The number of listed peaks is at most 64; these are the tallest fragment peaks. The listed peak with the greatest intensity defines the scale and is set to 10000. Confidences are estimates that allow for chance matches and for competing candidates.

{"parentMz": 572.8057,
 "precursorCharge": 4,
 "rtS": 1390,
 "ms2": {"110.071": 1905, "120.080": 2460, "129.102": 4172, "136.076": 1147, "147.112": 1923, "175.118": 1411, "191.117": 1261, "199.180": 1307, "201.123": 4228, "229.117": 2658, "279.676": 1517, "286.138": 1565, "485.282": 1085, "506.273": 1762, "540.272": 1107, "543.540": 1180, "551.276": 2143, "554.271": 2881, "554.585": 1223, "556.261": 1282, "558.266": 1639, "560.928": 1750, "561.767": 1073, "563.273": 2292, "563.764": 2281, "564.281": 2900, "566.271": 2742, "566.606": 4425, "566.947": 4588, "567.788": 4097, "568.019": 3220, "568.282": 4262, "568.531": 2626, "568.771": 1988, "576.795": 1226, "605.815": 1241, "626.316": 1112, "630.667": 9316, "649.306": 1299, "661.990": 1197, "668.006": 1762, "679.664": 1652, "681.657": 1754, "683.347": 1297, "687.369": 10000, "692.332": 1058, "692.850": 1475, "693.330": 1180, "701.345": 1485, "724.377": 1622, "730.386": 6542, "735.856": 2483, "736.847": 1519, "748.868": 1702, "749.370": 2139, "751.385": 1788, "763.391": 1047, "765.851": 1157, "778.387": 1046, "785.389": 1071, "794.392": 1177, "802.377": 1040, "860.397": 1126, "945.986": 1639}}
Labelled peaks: y17^3+ 687.369, y15^3+ 630.667, y18^3+ 730.386, a2 201.123, b2 229.117, imm. H 110.071, y12^2+ 751.385, y4 506.273, b3 286.138, y1 175.118, imm. Y 136.076, y10^2+ 626.316, y6 763.391
Top hit: VEGLPYKHLITHHQEPPHR 0.99
Calculated monoisotopic mass: 2287.1974 Da; Precursor error: -1.6 ppm; Share of listed intensity explained: 31%; Neutral mass: 2287.194 Da; Order taken from the database: P5-K7, H8-L9, I10-H13, Q14-E15, P16-H18

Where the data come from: Experimental condition: run type: standard. Method used for fragmentation: HCD. No biological sample was used; the peptides were synthesised.